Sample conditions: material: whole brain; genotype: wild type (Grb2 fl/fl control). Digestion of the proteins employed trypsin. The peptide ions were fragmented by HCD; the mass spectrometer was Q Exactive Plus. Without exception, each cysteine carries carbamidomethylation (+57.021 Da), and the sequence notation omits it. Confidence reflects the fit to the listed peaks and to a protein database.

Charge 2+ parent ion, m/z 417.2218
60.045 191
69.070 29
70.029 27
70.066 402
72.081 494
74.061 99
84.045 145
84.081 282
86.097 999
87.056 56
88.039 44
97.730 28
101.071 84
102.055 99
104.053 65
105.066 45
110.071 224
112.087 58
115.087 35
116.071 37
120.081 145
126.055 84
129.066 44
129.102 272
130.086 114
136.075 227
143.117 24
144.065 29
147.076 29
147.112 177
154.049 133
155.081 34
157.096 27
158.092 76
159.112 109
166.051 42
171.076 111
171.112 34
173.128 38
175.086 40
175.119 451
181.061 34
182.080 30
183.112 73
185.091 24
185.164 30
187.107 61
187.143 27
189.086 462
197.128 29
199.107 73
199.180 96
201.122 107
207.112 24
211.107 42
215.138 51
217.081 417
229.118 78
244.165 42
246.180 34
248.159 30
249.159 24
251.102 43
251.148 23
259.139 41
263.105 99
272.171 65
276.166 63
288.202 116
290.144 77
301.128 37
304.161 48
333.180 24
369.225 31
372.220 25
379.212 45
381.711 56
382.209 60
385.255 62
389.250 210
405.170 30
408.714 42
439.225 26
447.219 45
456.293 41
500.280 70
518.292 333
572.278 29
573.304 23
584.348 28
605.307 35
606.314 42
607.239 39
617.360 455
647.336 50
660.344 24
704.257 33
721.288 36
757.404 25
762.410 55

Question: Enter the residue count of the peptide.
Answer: Peptide length = 7 residues.

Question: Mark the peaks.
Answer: 175.119 [y1], 276.166 [y2], 389.250 [y3], 518.292 [y4], 617.360 [y5], 217.081 [b2], 158.092 [y1-NH3], 259.139 [y2-NH3], 372.220 [y3-NH3], 500.280 [y4-H2O], 60.045 [a1], 189.086 [a2], 187.143 [int(LT-CO)], 197.128 [int(LT-H2O)], 201.122 [int(EV-CO)], 211.107 [int(EV-H2O)], 215.138 [int(LT)], 229.118 [int(EV)], 72.081 [Imm-V], 74.061 [Imm-T], 84.045 [Imm-E-H2O], 86.097 [Imm-L/I], 102.055 [Imm-E], 112.087 [Imm-R-NH3]

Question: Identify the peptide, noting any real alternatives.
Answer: SEVELTR
P(correct): 98%

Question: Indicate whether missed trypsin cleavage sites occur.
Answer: No missed cleavages.

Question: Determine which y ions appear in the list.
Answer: y1, y2, y3, y4 and y5.

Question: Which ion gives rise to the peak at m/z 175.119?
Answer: m/z 175.119 = y1; the last residue (R), charge 1+.

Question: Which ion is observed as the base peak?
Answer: The ion Imm-L/I gives the peak at m/z 86.097; it corresponds to the immonium ion of leucine or isoleucine.